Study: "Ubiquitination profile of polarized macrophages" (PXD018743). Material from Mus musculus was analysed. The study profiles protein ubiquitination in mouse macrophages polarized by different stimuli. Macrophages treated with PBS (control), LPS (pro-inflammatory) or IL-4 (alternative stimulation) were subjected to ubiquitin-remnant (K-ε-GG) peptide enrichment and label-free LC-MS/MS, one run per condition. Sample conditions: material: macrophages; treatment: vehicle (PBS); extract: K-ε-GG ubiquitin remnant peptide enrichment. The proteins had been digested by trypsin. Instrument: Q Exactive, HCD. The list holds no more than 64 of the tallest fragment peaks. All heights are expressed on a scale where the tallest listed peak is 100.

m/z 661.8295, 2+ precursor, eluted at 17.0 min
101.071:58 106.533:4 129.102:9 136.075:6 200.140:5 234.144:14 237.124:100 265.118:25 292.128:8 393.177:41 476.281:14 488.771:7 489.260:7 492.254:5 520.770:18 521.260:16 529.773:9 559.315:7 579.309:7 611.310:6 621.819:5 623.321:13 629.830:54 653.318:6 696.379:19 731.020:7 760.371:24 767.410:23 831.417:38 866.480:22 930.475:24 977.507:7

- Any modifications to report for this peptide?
  Yes, it has oxidation on M7 and a diglycine remnant of ubiquitin on K8.

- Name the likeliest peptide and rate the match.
  TYQVAHM(ox)K(gg)SK (confidence 99%)

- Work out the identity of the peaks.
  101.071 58 imm Q
106.533 4 unassigned
129.102 9 y1-H2O
136.075 6 imm Y
200.140 5 unassigned
234.144 14 y2
237.124 100 a2
265.118 25 b2
292.128 8 int YQ
393.177 41 b3
476.281 14 y3
488.771 7 unassigned
489.260 7 unassigned
492.254 5 b4
520.770 18 y8-H2O++
521.260 16 y8-NH3++
529.773 9 y8++
559.315 7 unassigned
579.309 7 y9-CH4SO++
611.310 6 y9++
621.819 5 unassigned
623.321 13 y4
629.830 54 p-CH4SO++
653.318 6 p-NH3++
696.379 19 y5-CH4SO
731.020 7 unassigned
760.371 24 y5
767.410 23 unassigned
831.417 38 y6
866.480 22 y7-CH4SO
930.475 24 y7
977.507 7 unassigned

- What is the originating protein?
  Multidrug resistance-associated protein 1 (Abcc1, O35379), residues 490 to 499.